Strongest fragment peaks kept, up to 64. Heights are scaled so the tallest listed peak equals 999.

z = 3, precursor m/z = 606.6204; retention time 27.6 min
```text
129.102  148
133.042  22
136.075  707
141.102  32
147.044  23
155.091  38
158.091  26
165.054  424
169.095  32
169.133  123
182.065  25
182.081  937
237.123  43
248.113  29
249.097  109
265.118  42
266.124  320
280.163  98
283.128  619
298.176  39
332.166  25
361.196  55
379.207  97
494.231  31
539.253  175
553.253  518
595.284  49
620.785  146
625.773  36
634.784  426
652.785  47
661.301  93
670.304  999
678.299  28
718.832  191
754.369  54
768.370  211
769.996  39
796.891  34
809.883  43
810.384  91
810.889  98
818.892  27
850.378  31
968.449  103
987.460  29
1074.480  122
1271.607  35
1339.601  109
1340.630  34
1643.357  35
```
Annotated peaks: 136.08 (imm Y) | 141.10 (internal AP-CO) | 169.10 (internal AP) | 182.08 (y1) | 248.11 (b2-H2O) | 249.10 (b2-NH3) | 265.12 (y2-H2O) | 266.12 (b2) | 280.16 (internal PVT-H2O) | 283.13 (y2) | 298.18 (internal PVT) | 361.20 (b3-H2O) | 379.21 (b3) | 553.25 (b10 2+) | 595.28 (b5) | 625.77 (b11-H2O 2+) | 634.78 (b11 2+) | 661.30 (b12-H2O 2+) | 670.30 (b12 2+) | 718.83 (b13 2+) | 768.37 (b14 2+) | 809.88 (b15-H2O 2+) | 810.38 (b15-NH3 2+) | 810.89 (b15-NH3 2+ isotope) | 818.89 (b15 2+) | 968.45 (b9) | 1339.60 (b12)
Sequence: HQITDTTNGHYAPVTY
Match probability: 0.99
Formula: C80H116N22O27
Theoretical neutral mass: 1816.8380 Da
Share of listed intensity explained: 78%
Order not shown by the fragments: H1-Q2, T4-D5, T6-G9

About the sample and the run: Bottom-up proteomic characterization of crude venom from the Amazonian scorpion Tityus metuendus, part of a comparison of venoms from three Amazonian scorpion species with Tityus serrulatus as reference. This dataset holds a single run of T. metuendus venom digested with the multi-enzymatic limited digestion (MELD) protocol. Venom (10 µg) reduced, alkylated, digested with trypsin/Glu-C/chymotrypsin at high and low ratios (MELD), pooled; nanoLC (HSS T3 C18) on Q Exactive Plus, positive mode, Top12 DDA. Experimental condition: organism: Tityus metuendus; material: crude soluble venom; extract: multi-enzymatic limited digestion (trypsin, Glu-C, chymotrypsin); method: nanoLC-MS/MS, Q Exactive Plus, positive mode, DDA Top12. Fragmentation = HCD.